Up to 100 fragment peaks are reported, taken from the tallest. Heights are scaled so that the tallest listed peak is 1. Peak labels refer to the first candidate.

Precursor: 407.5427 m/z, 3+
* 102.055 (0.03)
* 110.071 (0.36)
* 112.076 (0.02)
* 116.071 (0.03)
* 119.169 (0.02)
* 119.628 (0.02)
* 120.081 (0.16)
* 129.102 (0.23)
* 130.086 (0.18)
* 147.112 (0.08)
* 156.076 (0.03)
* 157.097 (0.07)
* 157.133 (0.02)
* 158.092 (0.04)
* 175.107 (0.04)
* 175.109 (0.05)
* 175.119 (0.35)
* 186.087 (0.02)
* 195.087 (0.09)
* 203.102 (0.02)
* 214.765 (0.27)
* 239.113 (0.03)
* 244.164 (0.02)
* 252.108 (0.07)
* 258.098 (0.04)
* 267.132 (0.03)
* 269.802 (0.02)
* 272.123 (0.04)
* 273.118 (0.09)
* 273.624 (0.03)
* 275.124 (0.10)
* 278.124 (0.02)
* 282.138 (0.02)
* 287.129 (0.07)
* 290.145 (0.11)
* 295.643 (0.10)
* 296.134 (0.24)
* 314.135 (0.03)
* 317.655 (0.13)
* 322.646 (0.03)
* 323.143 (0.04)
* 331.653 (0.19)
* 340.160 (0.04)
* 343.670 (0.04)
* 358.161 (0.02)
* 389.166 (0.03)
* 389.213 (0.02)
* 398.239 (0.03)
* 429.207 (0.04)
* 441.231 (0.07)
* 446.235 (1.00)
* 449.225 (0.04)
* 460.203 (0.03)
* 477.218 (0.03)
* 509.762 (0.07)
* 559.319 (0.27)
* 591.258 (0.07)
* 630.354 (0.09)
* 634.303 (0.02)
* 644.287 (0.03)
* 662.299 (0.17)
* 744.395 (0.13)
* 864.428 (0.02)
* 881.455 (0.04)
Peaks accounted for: 175.119 [y1 +R] | 290.145 [y2 +D] | 389.213 [y3 +V] | 446.235 [y4 +G] | 559.319 [y5 +L] | 630.354 [y6 +A] | 744.395 [y7 +N] | 881.455 [y8 +H] | 441.231 [y8²⁺] | 509.762 [y9²⁺ +H] | 203.102 [b2 +TT] | 340.160 [b3 +H] | 477.218 [b4 +H] | 239.113 [b4²⁺] | 591.258 [b5 +N] | 296.134 [b5²⁺] | 662.299 [b6 +A] | 331.653 [b6²⁺] | 158.092 [y1-NH3] | 273.118 [y2-NH3] | 429.207 [y4-NH3] | 864.428 [y8-NH3] | 287.129 [b5-H2O²⁺] | 644.287 [b6-H2O] | 322.646 [b6-H2O²⁺] | 323.143 [b6-NH3²⁺] | 175.107 [a2] | 449.225 [a4] | 634.303 [a6] | 129.102 [GV-CO internal] | 157.097 [GV internal] | 186.087 [NA internal] | 252.108 [HN internal] | 272.123 [GVD internal] | 275.124 [HH internal] | 389.166 [HHN internal] | 460.203 [HHNA internal] | 110.071 [imm H]
Proposed sequence: TTHHNALGVDR
How sure: 0.99
Calculated mass: 1219.6058 Da | Mass error: +0.4 ppm | Explained intensity: 74% | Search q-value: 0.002 | Observed mass: 1219.606 Da | Residues the ladder does not order: none

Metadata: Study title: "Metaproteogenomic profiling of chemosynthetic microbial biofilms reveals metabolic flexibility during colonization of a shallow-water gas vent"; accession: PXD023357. Cleavage enzyme: trypsin.